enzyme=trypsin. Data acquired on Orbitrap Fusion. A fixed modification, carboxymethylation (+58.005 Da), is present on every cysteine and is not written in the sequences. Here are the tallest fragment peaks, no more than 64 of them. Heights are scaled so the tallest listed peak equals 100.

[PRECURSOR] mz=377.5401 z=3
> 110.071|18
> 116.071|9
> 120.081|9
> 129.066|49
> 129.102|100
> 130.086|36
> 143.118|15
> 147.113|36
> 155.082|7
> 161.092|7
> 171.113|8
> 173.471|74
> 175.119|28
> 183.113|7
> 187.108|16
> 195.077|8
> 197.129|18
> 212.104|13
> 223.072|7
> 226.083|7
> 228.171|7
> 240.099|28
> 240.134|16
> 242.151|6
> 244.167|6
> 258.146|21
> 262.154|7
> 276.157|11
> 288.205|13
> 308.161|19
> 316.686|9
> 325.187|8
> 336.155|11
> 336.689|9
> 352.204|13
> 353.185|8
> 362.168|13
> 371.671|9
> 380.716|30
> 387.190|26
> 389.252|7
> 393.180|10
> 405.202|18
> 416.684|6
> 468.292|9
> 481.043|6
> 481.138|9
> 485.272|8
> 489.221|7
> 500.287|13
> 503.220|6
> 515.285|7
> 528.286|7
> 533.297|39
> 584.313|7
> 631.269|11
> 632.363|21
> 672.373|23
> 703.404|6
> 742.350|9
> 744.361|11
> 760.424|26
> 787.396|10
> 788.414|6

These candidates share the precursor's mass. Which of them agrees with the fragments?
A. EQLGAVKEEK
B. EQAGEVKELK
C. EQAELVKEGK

Candidate A, EQLGAVKEEK.

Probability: 0.99
Fragment matches:
129.102: y1-H2O
130.086: y1-NH3
147.113: y1
240.099: b2-H2O
242.151: LGA internal
258.146: y2-H2O
276.157: y2
316.686: y5++
352.204: y6++
353.185: b3-H2O
380.716: y7++
387.190: y3-H2O
405.202: y3
515.285: y4-H2O
533.297: y4
632.363: y5
703.404: y6
760.424: y7